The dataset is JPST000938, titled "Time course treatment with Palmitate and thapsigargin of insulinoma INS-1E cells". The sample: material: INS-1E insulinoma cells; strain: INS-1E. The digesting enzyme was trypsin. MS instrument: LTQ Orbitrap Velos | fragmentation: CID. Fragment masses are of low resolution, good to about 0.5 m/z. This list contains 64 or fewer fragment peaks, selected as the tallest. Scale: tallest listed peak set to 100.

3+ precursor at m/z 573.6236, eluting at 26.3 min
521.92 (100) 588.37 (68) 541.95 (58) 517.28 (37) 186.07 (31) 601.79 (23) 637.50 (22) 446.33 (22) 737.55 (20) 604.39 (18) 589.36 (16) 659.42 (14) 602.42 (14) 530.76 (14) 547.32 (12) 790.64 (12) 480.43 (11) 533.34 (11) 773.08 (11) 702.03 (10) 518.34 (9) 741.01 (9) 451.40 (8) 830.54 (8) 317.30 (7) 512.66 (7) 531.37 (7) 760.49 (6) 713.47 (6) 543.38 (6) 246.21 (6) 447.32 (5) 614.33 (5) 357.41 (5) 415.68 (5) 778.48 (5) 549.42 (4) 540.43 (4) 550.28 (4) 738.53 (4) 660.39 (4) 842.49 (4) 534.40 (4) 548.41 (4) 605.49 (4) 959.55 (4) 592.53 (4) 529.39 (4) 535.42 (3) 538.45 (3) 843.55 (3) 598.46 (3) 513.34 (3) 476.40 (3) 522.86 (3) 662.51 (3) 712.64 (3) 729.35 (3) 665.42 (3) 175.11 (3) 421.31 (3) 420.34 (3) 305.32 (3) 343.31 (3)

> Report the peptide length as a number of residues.
It contains 16 residues.

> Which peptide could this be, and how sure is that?
1. [iTRAQ8plex]-GGGAGPEETAAAEAAR (high)

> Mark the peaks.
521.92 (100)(b9-H2O²⁺) 588.37 (68)(y6) 541.95 (58)(?) 517.28 (37)(y5) 186.07 (31)(?) 601.79 (23)(b11²⁺) 637.50 (22)(b12²⁺) 446.33 (22)(y4) 737.55 (20)(b14²⁺) 604.39 (18)(b5) 589.36 (16)(y6 isotope) 659.42 (14)(y7) 602.42 (14)(?) 530.76 (14)(b9²⁺) 547.32 (12)(b4) 790.64 (12)(?) 480.43 (11)(b8²⁺) 533.34 (11)(?) 773.08 (11)(b15²⁺) 702.03 (10)(b13²⁺) 518.34 (9)(y5 isotope) 741.01 (9)(?) 451.40 (8)(?) 830.54 (8)(b7) 317.30 (7)(y3) 512.66 (7)(?) 531.37 (7)(?) 760.49 (6)(y8) 713.47 (6)(?) 543.38 (6)(?) 246.21 (6)(y2) 447.32 (5)(y4 isotope) 614.33 (5)(?) 357.41 (5)(?) 415.68 (5)(?) 778.48 (5)(?) 549.42 (4)(?) 540.43 (4)(?) 550.28 (4)(?) 738.53 (4)(?) 660.39 (4)(y7 isotope) 842.49 (4)(?) 534.40 (4)(?) 548.41 (4)(b4 isotope) 605.49 (4)(b5 isotope) 959.55 (4)(b8) 592.53 (4)(?) 529.39 (4)(b4-H2O) 535.42 (3)(?) 538.45 (3)(?) 843.55 (3)(?) 598.46 (3)(?) 513.34 (3)(?) 476.40 (3)(b3) 522.86 (3)(?) 662.51 (3)(?) 712.64 (3)(?) 729.35 (3)(?) 665.42 (3)(?) 175.11 (3)(y1) 421.31 (3)(?) 420.34 (3)(?) 305.32 (3)(?) 343.31 (3)(?)

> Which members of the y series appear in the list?
y1, y2, y3, y4, y5, y6, y7 and y8.

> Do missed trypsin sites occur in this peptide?
Missed cleavages: none.